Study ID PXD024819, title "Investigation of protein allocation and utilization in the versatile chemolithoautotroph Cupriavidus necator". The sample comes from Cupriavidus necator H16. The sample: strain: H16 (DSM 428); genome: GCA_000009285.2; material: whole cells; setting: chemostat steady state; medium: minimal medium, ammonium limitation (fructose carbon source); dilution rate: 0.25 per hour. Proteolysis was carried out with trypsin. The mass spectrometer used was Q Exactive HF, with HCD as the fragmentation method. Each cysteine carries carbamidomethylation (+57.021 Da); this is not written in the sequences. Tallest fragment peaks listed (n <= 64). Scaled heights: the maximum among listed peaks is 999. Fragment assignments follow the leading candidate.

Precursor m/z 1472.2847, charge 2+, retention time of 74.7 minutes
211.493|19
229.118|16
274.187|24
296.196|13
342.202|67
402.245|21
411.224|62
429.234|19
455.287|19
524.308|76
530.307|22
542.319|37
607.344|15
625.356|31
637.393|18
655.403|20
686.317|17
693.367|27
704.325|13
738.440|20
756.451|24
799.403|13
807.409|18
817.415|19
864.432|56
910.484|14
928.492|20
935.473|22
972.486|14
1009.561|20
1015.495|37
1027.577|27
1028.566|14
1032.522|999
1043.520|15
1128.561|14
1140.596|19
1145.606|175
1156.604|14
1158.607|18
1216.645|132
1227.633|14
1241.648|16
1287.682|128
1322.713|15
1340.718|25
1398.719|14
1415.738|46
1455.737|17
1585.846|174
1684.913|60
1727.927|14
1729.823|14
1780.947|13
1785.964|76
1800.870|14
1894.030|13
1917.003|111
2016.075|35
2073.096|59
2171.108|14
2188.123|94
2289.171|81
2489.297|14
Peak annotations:
- 229.118: b2
- 274.187: y2
- 342.202: b3
- 402.245: y3
- 429.234: int. DLLS
- 455.287: b4
- 524.308: b5-H2O
- 530.307: y4
- 542.319: b5
- 637.393: b6-H2O
- 655.403: b6
- 693.367: y5
- 738.440: b7-H2O
- 756.451: b7
- 807.409: y6
- 864.432: y7
- 910.484: b9-H2O
- 928.492: b9
- 935.473: y8
- 1009.561: b10-H2O
- 1015.495: y9-NH3
- 1027.577: b10
- 1032.522: y9
- 1140.596: b11-H2O
- 1145.606: y10
- 1158.607: b11
- 1216.645: y11
- 1241.648: b12-H2O
- 1287.682: y12
- 1340.718: b13-H2O
- 1398.719: y13-NH3
- 1415.738: y13
- 1455.737: y14-NH3
- 1585.846: y15
- 1684.913: y16
- 1727.927: b17
- 1780.947: b18-H2O
- 1785.964: y17
- 1894.030: b19-H2O
- 1917.003: y18
- 2016.075: y19
- 2073.096: y20
- 2171.108: y21-NH3
- 2188.123: y21
- 2289.171: y22
- 2489.297: y24
Sequence: IDLLSLTN(deam)GVMTVLGQAALPAGNYQQVR
Est. probability: 99%
Next best: -
Formula: C129H215N35O41S
Theoretical neutral mass: 2942.5535 Da
Explained intensity: 90%
Bond coverage: 24 of 27
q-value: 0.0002
Observed mass: 2942.555 Da
Order not fixed by the main ion series: I1-D2, L14-G15, V27-R28